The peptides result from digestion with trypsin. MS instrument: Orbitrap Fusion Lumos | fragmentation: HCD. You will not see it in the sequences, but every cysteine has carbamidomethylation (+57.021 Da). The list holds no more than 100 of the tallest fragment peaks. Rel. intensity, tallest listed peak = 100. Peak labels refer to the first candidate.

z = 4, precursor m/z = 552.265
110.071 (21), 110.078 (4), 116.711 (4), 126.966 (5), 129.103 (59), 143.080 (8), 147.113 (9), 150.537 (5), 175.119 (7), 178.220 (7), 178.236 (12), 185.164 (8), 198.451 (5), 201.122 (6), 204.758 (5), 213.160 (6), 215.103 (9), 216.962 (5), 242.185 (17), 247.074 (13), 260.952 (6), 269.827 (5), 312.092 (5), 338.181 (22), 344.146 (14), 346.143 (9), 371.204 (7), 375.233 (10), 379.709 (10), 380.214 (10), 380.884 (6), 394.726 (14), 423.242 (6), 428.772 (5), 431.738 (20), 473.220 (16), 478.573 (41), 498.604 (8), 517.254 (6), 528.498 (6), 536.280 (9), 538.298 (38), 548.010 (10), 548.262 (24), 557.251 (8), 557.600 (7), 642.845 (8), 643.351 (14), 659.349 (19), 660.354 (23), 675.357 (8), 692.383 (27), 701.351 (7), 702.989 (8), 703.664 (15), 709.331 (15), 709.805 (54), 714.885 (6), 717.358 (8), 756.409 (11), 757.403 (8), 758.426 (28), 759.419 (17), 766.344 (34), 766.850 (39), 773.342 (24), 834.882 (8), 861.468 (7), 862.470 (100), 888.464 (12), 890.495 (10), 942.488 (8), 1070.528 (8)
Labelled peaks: y_1 175.119; y_3 375.233; y_4 538.298; y_5 675.357; y_5++ 338.181; y_6++ 394.726; y_12++ 717.358; y_12+++ 478.573; y_18+++ 702.989; b_7 773.342; b_13++ 709.805; b_14++ 766.344; b_15++ 834.882; prec-NH3++++ 548.010; Imm-H 110.071; prec-NH3++++ 13C 548.262; b_14++ 13C 766.850
Assignment: VSARDEDMGRDGEIHYSIR [90%]
Mods: none
Bond coverage: 7 of 18
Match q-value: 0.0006
Order not shown by the fragments: S2-D7, M8-E13, S17-I18